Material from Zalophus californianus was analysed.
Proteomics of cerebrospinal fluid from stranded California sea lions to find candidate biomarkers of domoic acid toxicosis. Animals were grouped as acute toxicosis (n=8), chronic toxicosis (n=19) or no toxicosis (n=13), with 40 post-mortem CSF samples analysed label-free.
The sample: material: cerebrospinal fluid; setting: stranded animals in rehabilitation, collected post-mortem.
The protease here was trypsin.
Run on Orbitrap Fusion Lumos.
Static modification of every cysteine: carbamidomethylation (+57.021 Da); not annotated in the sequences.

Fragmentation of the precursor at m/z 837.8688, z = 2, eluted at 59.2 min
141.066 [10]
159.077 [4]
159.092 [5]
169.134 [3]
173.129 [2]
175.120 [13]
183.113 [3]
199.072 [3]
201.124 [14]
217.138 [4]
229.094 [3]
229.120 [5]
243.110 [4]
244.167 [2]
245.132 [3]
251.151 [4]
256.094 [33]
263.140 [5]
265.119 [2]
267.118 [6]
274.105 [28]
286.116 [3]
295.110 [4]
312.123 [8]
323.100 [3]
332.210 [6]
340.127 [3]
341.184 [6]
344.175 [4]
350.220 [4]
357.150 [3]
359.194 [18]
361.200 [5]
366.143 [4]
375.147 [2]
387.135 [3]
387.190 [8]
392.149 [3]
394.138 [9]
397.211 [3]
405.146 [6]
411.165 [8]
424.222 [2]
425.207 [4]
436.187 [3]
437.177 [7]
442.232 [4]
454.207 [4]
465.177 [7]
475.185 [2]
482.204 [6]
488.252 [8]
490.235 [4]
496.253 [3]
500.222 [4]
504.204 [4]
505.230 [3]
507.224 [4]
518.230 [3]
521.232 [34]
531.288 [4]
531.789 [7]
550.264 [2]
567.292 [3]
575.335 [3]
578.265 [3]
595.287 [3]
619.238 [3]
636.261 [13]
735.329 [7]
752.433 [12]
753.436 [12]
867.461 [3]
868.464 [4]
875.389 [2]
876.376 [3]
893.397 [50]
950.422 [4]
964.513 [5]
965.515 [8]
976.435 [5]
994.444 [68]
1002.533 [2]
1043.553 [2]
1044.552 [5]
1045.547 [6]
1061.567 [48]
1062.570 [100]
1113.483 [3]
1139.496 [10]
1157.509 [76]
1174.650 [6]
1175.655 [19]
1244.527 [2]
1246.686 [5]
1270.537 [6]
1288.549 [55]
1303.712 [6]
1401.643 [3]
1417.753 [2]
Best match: GTDIMYTGTVDCWR (0.99)
Formula: C71H107N19O24S2; Monoisotopic mass: 1673.7178 Da; Error: +3.1 ppm; Explained intensity: 55%; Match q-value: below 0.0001; Protein: ADP/ATP translocase (SLC25A5, A0A6J2E8G8); Location: 246-259
Peak identities: 141.066 (b2-18), 159.077 (b2), 159.092 (Imm-W), 173.129 (internal TV-28), 175.120 (y1), 183.113 (internal TV-18), 201.124 (internal TV), 217.138 (internal IM-28), 229.120 (internal DI), 245.132 (internal IM), 256.094 (b3-18), 265.119 (internal YT), 267.118 (internal MY-28), 274.105 (b3), 295.110 (internal MY), 344.175 (y2-17), 359.194 (a4), 361.200 (y2), 387.190 (b4), 490.235 (a5), 500.222 (b5-18), 504.204 (y3-17), 518.230 (b5), 521.232 (y3), 619.238 (y4-17), 636.261 (y4), 735.329 (y5), 875.389 (y7-18), 876.376 (y7-17), 893.397 (y7), 976.435 (y8-18), 994.444 (y8), 1139.496 (y9-18), 1157.509 (y9), 1270.537 (y10-18), 1288.549 (y10), 1401.643 (y11)
Probable co-eluting peptide: AANNGALPPDLSYITR (2+, m/z 836.94): 752.433 (y6), 867.461 (y7), 964.513 (y8), 1061.567 (y9), 1174.650 (y10)